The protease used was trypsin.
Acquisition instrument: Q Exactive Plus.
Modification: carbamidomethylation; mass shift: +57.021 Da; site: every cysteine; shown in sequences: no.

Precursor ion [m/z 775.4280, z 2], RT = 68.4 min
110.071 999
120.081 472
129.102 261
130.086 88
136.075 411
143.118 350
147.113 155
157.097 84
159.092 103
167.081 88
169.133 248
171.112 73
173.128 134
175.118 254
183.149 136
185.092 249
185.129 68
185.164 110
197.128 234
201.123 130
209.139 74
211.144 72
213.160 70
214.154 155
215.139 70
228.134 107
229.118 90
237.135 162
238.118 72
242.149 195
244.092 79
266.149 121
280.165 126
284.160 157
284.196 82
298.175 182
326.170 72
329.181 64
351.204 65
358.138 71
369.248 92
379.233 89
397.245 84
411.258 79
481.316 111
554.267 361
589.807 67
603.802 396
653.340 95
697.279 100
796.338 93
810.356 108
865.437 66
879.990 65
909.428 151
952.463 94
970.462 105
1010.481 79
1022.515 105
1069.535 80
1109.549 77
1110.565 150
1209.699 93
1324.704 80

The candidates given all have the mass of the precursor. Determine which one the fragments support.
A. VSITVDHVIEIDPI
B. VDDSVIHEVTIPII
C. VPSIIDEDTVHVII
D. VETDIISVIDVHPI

Option C. Looking at matched b and y ions, we get 0 for A, 1 for B, 8 for C and 1 for D.

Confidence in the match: 99%
Explained peaks:
- immonium H, 110.071
- a2, 169.133
- b2, 197.128
- b3-H2O, 266.149
- internal-PSI-H2O, 280.165
- b3, 284.160
- internal-PSI, 298.175
- a4, 369.248
- b4-H2O, 379.233
- b4, 397.245
- internal-PSII, 411.258
- y4, 481.316
- b11++, 603.802
- b12++, 653.340
- b9-H2O, 952.463
- b9, 970.462
- y9-H2O, 1022.515
- b10, 1069.535